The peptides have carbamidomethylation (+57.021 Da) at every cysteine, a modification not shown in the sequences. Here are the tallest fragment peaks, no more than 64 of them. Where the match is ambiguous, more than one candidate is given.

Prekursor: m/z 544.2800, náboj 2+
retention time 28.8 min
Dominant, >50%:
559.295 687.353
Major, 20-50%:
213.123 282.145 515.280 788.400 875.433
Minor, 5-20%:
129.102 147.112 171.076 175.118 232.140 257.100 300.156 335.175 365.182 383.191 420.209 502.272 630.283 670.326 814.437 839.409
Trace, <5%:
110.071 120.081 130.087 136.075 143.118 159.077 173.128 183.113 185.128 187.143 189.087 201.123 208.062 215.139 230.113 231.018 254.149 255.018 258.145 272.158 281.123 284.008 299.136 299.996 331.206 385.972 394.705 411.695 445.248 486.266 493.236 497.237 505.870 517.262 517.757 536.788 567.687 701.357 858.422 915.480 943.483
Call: (+42.01)-GLSTQGGNVGR
Conf.: almost certain
Close rivals: none in contention
Monoisotopic mass: 1086.5418 Da
Precursor error: +3.4 ppm
Explained intensity: 64%
Cleavages seen: 9 of 10
From protein: Asialoglycoprotein receptor 1 (ASGR1, P07306)
Residues: 90-100
Organism: Homo sapiens
Annotated peaks:
internal ST-H2O 171.076
internal LS-CO 173.128
y_1 175.118
internal LS-H2O 183.113
a_2 185.128
internal ST 189.087
internal LS 201.123
b_2 213.123
internal TQ 230.113
y_2 232.140
a_3 272.158
b_3-H2O 282.145
b_3 300.156
y_3 331.206
b_4-H2O 383.191
y_8++ 394.705
y_4 445.248
y_5 502.272
y_6 559.295
y_7-NH3 670.326
y_7 687.353
y_8 788.400
y_9 875.433

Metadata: The origin of the sample is Homo sapiens. Digestion was done with trypsin. MS2 fragmentation method: HCD.